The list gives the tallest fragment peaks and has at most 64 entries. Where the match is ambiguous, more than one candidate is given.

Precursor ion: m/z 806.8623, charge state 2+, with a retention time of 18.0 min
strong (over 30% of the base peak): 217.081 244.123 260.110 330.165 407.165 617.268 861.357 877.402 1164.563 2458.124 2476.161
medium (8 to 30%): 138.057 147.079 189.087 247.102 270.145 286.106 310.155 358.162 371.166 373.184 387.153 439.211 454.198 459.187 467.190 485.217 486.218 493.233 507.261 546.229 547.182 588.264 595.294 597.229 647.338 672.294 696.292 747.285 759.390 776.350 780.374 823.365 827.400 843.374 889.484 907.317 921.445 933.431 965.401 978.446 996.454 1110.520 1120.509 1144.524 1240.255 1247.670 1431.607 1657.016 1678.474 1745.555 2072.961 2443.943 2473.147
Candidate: SELYTSDTVMQNPQ
Confidence: fairly confident, 90%
Chemical formula: C67H105N17O27S
Calculated monoisotopic mass: 1611.7087 Da
Mass error: +0.9 ppm
Matched intensity: 16%
Cleavages seen: 5 of 13
Protein match: Semaphorin-7A (SEMA7A, O75326)
Protein positions: 210-223
Observed mass: 1611.710 Da
Stretches of unproven order: S1-E2, T5-V9, M10-P13
Explained peaks:
y5 617.268
b2 217.081
b3 330.165
b4 493.233
a2 189.087
b9 996.454
b9-H2O 978.446
y10 1120.509
y1 147.079

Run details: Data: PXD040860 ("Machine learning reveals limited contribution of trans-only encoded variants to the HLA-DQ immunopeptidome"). This sample is of Homo sapiens origin. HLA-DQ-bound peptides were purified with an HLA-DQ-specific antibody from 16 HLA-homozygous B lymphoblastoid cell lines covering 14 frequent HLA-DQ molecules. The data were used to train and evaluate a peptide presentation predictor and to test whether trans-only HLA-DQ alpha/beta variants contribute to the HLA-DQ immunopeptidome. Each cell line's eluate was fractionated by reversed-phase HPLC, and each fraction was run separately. Experimental condition: run type: fraction series; strain: IHW09052; material: HLA-homozygous B lymphoblastoid cells; medium: RPMI with 15% fetal bovine serum and sodium pyruvate; extract: HLA-DQ-bound peptides (SPVL3 antibody affinity eluate); fraction: RP-HPLC fraction 19. No protease digestion was performed before the peptides were measured. Spectra from TripleTOF 5600.